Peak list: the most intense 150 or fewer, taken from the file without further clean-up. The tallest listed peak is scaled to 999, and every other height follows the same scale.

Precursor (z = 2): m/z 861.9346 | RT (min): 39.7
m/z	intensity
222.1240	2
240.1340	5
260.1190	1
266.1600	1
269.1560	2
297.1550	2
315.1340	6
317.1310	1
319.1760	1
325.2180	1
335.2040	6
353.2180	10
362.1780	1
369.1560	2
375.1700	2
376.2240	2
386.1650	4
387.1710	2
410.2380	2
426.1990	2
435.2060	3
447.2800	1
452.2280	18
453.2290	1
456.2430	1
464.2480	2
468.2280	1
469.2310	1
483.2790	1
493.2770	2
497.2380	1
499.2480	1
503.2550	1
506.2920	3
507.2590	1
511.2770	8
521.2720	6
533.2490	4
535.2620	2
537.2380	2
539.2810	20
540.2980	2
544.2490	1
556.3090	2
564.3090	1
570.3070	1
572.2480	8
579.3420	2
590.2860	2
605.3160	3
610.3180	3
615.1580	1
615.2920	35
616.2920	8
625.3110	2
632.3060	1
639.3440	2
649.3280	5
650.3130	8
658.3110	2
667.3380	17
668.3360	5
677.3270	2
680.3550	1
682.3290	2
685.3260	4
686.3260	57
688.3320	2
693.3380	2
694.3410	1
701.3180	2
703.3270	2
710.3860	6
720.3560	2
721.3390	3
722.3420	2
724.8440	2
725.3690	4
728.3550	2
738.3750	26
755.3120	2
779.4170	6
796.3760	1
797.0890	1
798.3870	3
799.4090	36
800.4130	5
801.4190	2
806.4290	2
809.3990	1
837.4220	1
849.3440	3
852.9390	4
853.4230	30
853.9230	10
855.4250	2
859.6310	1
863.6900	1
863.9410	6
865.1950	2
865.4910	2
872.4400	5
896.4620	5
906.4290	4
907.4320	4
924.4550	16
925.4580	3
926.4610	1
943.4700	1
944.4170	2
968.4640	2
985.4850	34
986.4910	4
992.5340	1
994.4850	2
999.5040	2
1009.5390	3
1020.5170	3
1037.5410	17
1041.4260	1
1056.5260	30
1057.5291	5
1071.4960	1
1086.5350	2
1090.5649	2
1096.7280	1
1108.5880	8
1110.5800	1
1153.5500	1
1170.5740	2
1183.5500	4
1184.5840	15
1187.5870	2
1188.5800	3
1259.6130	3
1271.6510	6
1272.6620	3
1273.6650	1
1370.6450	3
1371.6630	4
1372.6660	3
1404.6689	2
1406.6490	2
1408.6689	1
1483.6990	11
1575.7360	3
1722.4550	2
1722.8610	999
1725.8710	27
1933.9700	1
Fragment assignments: 452.2280 -> y3 +YNR; 615.2920 -> y4 +Y; 686.3260 -> y5 +A; 799.4090 -> y6 +I; 985.4850 -> y7 +W; 1056.5260 -> y8 +A; 1184.5840 -> y9 +Q; 1370.6450 -> y11 +GE; 240.1340 -> b2 +(-17.03)-QK; 353.2180 -> b3 +I; 410.2380 -> b4 +G; 539.2810 -> b5 +E; 667.3380 -> b6 +Q; 738.3750 -> b7 +A; 924.4550 -> b8 +W; 1037.5410 -> b9 +I; 1108.5880 -> b10 +A; 1271.6510 -> b11 +Y; 968.4640 -> y7-17; 222.1240 -> b2-18; 335.2040 -> b3-18; 521.2720 -> b5-18; 649.3280 -> b6-18; 650.3130 -> b6-17; 907.4320 -> b8-17; 1020.5170 -> b9-17; 1090.5649 -> b10-18; 639.3440 -> a6; 710.3860 -> a7; 896.4620 -> a8; 1009.5390 -> a9; 853.4230 -> p-17^2+; 1722.8610 -> p; 386.1650 -> int(GEQA); 387.1710 -> int(GEQA) iso1; 453.2290 -> y3 iso1; 616.2920 -> y4 iso1; 668.3360 -> b6 iso1; 800.4130 -> y6 iso1; 801.4190 -> y6 iso2; 853.9230 -> p-17^2+ iso1; 925.4580 -> b8 iso1; 926.4610 -> b8 iso2; 986.4910 -> y7 iso1; 1057.5291 -> y8 iso1; 1272.6620 -> b11 iso1; 1273.6650 -> b11 iso2
Call: (-17.03)-QKIGEQAWIAYYNR (99%)
Molecular formula: C80H115N21O22
Matched intensity: 85%
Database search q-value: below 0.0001
Protein: Starch-binding associating with outer membrane (SAMN05444388_103394, A0A1M5LA70)
Location: 407-420
Protein's organism: Flavobacterium johnsoniae
Measured neutral mass: 1721.855 Da
Order not fixed by the main ion series: Q1-K2, Y12-R14

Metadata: The sample was sourced from Flavobacterium johnsoniae. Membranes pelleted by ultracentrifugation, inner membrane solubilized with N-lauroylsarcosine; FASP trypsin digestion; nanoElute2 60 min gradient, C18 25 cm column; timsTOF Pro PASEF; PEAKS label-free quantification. The peptides result from digestion with trypsin. The data come from timsTOF Pro.